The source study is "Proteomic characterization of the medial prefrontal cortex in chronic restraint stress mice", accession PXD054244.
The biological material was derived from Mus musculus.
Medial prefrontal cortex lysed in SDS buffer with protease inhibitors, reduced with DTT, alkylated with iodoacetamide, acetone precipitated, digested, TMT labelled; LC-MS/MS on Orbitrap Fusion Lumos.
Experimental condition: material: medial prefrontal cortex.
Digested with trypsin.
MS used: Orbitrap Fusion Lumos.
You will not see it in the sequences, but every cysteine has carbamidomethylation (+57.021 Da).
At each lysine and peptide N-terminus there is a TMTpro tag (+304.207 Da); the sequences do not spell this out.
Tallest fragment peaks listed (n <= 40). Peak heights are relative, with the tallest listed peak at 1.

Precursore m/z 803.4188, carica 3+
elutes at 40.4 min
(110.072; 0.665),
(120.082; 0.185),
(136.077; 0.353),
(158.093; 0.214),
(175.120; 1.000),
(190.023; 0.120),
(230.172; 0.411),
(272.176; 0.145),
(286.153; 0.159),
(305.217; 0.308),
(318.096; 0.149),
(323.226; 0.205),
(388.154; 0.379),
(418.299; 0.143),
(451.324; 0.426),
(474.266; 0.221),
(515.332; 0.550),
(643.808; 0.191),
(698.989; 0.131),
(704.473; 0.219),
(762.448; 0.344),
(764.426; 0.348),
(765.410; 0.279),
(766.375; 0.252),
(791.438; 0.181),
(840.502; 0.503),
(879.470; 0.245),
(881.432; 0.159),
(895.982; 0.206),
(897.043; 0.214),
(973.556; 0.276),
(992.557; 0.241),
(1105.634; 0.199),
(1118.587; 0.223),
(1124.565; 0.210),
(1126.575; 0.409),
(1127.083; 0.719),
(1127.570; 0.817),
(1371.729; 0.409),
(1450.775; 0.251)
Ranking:
1) NAEFDRHELLIYEEVAR (90%)
Formula: C101[13C]7H167N27[15N]2O33
Intensity explained: 42%
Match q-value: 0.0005
Protein match: MAGUK p55 subfamily member 2 (Mpp2, Q9WV34)
Location: 328-344
Fragment annotation: 175.12 y(1) +R, 474.27 y(4) +EVA, 766.38 y(6) +YE, 879.47 y(7) +I, 992.56 y(8) +L, 1105.63 y(9) +L, 1371.73 y(11) +HE, 764.43 y(12)^2+ +R, 881.43 b(5), 765.41 b(10)^2+, 158.09 y(1)-17, 643.81 b(8)-17^2+, 110.07 Imm-H, 120.08 Imm-F, 136.08 Imm-Y, 305.22 intact tag